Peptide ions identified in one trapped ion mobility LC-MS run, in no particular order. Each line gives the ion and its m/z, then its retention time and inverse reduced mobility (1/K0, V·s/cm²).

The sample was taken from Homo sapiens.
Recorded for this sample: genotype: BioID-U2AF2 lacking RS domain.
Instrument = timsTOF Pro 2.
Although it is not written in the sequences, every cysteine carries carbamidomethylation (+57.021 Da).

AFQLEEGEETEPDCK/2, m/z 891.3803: 53.2 min, 1/K0 1.102
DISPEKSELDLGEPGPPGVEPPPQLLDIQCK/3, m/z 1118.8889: 88.0 min, 1/K0 1.082
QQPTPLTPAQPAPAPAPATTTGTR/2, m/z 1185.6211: 56.0 min, 1/K0 1.290
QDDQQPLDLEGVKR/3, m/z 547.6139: 48.6 min, 1/K0 0.870
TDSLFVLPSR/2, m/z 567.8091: 71.5 min, 1/K0 0.899
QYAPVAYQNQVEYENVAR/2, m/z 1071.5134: 60.4 min, 1/K0 1.192
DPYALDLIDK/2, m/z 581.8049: 74.9 min, 1/K0 0.930
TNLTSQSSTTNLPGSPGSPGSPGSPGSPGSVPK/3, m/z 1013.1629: 58.2 min, 1/K0 1.073
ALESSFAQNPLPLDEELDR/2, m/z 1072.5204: 82.9 min, 1/K0 1.233
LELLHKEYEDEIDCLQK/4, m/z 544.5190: 64.5 min, 1/K0 0.823
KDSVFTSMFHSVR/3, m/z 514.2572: 59.7 min, 1/K0 0.858
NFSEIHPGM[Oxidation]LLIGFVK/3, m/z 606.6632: 85.1 min, 1/K0 0.898
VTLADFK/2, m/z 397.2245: 54.6 min, 1/K0 0.759
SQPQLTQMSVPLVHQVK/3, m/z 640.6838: 65.8 min, 1/K0 0.955
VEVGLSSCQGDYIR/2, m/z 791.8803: 58.6 min, 1/K0 1.048
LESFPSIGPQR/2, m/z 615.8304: 60.5 min, 1/K0 0.918
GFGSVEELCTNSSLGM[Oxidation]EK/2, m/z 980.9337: 63.1 min, 1/K0 1.179
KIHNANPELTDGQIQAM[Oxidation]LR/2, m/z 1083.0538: 49.7 min, 1/K0 1.237
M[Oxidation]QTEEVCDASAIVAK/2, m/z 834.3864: 51.8 min, 1/K0 1.091